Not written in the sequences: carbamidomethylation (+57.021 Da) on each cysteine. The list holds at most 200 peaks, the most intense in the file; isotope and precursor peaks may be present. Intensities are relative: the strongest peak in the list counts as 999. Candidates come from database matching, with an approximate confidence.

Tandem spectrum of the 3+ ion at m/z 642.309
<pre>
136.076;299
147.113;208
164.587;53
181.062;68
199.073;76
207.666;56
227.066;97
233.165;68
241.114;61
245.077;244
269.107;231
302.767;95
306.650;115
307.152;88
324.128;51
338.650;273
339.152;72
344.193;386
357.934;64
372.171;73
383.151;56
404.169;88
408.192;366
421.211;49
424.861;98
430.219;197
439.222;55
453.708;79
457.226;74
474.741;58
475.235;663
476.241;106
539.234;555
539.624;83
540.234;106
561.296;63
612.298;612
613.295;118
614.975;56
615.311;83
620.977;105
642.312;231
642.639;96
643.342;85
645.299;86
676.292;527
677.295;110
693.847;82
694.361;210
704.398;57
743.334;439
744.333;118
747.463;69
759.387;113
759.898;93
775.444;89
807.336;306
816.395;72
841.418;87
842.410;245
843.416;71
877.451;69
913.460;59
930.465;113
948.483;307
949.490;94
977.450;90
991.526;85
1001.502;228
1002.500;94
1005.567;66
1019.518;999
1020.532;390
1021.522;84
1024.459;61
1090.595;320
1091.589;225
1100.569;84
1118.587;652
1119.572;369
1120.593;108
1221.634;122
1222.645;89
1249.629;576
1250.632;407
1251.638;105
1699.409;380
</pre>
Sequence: EDVYRITAAVMHMGGM(+15.99)K, probability 99%
Modifications: oxidation on M16 | Monoisotopic mass: 1923.9005 Da | Share of listed intensity explained: 75% | Bond coverage: 10 of 16 | Order not shown by the fragments: E1-D2, V3-T7
Explained peaks:
| m/z | ion |
|---|---|
| 1019.518 | b9 |
| 475.235 | y5-CH4SO |
| 1118.587 | b10 |
| 612.298 | y6-CH4SO |
| 1249.629 | b11 |
| 539.234 | y5 |
| 676.292 | y6 |
| 743.334 | y7-CH4SO |
| 1250.632 | b11 M+1 |
| 344.193 | y4-CH4SO |
| 408.192 | y4 |
| 1090.595 | a10 |
| 948.483 | b8 |
| 807.336 | y7 |
| 136.076 | Y immonium |
| 338.650 | y6 2+ |
| 245.077 | b2 |
| 269.107 | internal MH |
| 642.312 | prec 3+ |
| 1001.502 | b9-H2O |
| 147.113 | y1 |
| 430.219 | b7-H2O 2+ |
| 1221.634 | a11 |
| 744.333 | y7-CH4SO M+1 |
| 613.295 | y6-CH4SO M+1 |
| 306.650 | y6-CH4SO 2+ |
| 930.465 | b8-H2O |
| 677.295 | y6 M+1 |
| 540.234 | y5 M+1 |
| 476.241 | y5-CH4SO M+1 |
| 620.977 | prec-CH4SO 3+ |
| 1251.638 | b11 M+2 |
| 227.066 | b2-H2O |
| 1002.500 | b9-H2O M+1 |
| 949.490 | b8 M+1 |
| 977.450 | y9 |
| 1222.645 | a11 M+1 |
| 307.152 | y6-CH4SO 2+ M+1 |
| 404.169 | y7 2+ |
| 645.299 | b5-H2O |
| 991.526 | a9 |
| 1100.569 | b10-H2O |
| 693.847 | b12 2+ |
| 453.708 | y8 2+ |
| 372.171 | y7-CH4SO 2+ |
| 816.395 | b15 2+ |
| 339.152 | y6 2+ M+1 |
| 877.451 | b7 |
| 241.114 | internal MH-CO |
| 474.741 | b8 2+ |
| 383.151 | internal HMGG |
| 439.222 | b7 2+ |

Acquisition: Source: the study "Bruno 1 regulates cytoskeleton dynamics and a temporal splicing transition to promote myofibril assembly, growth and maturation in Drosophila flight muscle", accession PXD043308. The sample was prepared from Drosophila melanogaster. Conditions of this sample: material: flight muscle. The protein sample was treated with trypsin for digestion. Acquired on Q Exactive HF with HCD.